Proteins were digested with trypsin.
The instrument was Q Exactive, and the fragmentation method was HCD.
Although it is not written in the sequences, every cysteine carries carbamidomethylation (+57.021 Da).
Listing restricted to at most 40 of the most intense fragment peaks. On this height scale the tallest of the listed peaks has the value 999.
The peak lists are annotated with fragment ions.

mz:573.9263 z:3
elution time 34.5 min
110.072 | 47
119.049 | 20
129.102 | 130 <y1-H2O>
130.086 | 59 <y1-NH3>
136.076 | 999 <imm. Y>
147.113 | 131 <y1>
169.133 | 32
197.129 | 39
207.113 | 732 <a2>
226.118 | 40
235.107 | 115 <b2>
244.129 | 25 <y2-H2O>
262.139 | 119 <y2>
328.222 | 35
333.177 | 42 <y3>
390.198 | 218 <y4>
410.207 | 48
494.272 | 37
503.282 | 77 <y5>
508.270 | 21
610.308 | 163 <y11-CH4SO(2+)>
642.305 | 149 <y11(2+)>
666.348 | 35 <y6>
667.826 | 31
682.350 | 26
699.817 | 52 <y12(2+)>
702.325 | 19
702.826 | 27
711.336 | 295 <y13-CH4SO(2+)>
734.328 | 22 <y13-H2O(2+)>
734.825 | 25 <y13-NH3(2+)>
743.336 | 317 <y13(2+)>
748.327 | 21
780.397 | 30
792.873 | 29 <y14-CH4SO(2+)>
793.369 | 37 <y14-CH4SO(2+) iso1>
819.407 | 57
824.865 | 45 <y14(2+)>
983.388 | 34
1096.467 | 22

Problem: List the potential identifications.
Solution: AYSDM[Oxidation]REANYIGADK
Match confidence: very strong, 99%
Alternatives: -